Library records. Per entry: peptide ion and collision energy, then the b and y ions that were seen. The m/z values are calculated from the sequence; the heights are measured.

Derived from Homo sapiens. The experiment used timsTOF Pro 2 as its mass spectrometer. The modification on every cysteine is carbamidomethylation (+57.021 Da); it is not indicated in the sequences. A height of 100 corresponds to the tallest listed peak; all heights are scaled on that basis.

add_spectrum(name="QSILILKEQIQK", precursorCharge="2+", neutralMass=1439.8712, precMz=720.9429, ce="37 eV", Mz=[329.182,388.255,442.266,516.314,555.350,645.357,668.434,773.452,886.536,925.572,999.620,1112.704,1166.714,1225.788,1312.820], int=[100.0,12.0,12.0,60.3,50.6,57.8,27.7,67.5,49.4,59.0,54.2,81.9,49.4,39.8,71.1], assignment=["b3","y3","b4","y4","b5","y5","b6","y6","y7","b8","y8","y9","b10","y10","y11"])

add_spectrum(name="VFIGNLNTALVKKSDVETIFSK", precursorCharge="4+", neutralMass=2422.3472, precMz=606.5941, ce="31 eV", Mz=[381.213,758.420,782.951,1025.515,1032.570,1153.610,1281.705], int=[100.0,60.7,48.1,51.9,43.0,29.1,13.9], assignment=["y3","b7","y14^2","y9","y19^2","y10","y11"])

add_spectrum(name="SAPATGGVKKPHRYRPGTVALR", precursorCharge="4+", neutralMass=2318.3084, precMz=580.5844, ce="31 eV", Mz=[485.235,497.788,566.317,644.368,663.381,711.907,713.430,769.420,840.002], int=[100.0,81.7,46.5,95.8,50.7,40.8,53.5,35.2,76.1], assignment=["b6","b11^2","b12^2","b13^2","y11^2","y12^2","y7","b9","y14^2"])

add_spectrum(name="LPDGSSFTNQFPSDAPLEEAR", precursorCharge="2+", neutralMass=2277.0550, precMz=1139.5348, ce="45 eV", Mz=[326.171,504.241,704.325,714.378,785.415,919.416,1084.527,1194.543,1359.654,1564.691,1574.745], int=[60.8,90.2,68.6,100.0,86.3,19.6,19.6,43.1,51.0,21.6,52.9], assignment=["b3","y4","b7","y6","y7","b9","y10","b11","y12","b15","y14"])